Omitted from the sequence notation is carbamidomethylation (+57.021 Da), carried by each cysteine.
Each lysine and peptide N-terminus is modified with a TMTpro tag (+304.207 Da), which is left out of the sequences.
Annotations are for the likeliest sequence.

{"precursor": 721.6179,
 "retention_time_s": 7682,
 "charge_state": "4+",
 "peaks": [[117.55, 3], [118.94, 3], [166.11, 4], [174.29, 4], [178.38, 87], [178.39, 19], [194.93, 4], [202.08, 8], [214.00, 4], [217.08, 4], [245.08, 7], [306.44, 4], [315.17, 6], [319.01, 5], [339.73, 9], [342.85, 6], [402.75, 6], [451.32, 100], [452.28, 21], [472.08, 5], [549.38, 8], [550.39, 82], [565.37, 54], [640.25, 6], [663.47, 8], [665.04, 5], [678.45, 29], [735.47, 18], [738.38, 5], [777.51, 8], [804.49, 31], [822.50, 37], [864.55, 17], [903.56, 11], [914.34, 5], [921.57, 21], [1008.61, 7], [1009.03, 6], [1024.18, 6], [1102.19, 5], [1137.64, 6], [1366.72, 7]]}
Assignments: y1 +K = 451.32; y2 +V = 550.39; y3 +L = 663.47; y4 +N = 777.51; y5 +S = 864.55; b1 +F = 452.28; b2 +I = 565.37; b3 +I = 678.45; b4 +G = 735.47; b5 +S = 822.50; b6 +V = 921.57; b7 +S = 1008.61; b8 +E = 1137.64; b10 +DN = 1366.72; b5-H2O = 804.49; b6-H2O = 903.56; internal SN = 202.08; internal SE = 217.08; internal ED = 245.08; internal ISN = 315.17
Possible peptides:
1. FIIGSVSEDNS(ph)EDEISNLVK (95%)
Formula: C110[13C]14H202N25[15N]4O46P | Mass error: -0.8 ppm | Protein's organism: Mus musculus | Observed mass: 2882.442 Da | Termini: one end was not made by the enzyme | Order taken from the database: D9-N10, S11-I15

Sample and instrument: Taxonomy: Mus musculus. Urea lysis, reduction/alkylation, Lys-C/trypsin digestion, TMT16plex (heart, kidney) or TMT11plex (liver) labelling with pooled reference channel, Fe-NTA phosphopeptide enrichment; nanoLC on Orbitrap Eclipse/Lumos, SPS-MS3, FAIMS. Conditions of this sample: strain: Collaborative Cross strains (mixed in multiplex); material: kidney; treatment: fasted 6 hours; extract: Fe-NTA phosphopeptide enrichment; multiplexed samples: male and female mice of 58 Collaborative Cross strains plus pooled reference. Proteins were subjected to digestion with Lys-C. How were the ions fragmented? By HCD.